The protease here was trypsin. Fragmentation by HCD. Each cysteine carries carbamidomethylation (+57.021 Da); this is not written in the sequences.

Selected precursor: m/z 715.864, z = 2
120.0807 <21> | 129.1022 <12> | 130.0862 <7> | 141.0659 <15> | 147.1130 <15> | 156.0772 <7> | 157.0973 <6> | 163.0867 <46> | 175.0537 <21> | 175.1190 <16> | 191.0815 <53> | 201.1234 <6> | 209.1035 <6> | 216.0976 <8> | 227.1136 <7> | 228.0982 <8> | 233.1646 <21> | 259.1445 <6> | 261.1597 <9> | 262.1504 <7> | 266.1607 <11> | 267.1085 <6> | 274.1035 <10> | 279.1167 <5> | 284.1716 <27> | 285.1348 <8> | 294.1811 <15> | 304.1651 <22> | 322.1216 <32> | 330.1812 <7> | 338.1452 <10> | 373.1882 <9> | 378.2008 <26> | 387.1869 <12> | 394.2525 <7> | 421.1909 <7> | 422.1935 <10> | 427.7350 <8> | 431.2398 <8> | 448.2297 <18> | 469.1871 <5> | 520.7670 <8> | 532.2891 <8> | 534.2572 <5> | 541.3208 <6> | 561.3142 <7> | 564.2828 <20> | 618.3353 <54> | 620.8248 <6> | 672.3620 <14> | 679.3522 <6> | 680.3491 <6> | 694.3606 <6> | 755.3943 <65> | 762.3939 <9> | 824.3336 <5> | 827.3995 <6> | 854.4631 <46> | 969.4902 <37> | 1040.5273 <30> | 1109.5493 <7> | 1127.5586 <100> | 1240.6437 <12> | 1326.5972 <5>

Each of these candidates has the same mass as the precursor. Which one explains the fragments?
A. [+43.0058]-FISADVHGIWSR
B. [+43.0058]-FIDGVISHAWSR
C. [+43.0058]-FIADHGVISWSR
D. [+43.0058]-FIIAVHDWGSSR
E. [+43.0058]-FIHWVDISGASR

A, that is, [+43.0058]-FISADVHGIWSR. Matching the b and y ions to the spectrum gives 18 for A, 9 for B, 9 for C, 8 for D and 8 for E.

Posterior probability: 0.99
Labelled peaks: Imm-F at 120.0807, a(1) at 163.0867, y(1) at 175.1190, b(1) at 191.0815, int(IS) at 201.1234, y(2) at 262.1504, int(SAD) at 274.1035, b(2) at 304.1651, b(3)-H2O at 373.1882, y(6)(2+) at 378.2008, int(ISAD) at 387.1869, y(7)(2+) at 427.7350, y(3) at 448.2297, y(9)(2+) at 520.7670, y(4) at 561.3142, y(10)(2+) at 564.2828, y(5) at 618.3353, y(11)(2+) at 620.8248, y(6) at 755.3943, y(7) at 854.4631, y(8) at 969.4902, y(9) at 1040.5273, y(10)-H2O at 1109.5493, y(10) at 1127.5586, y(11) at 1240.6437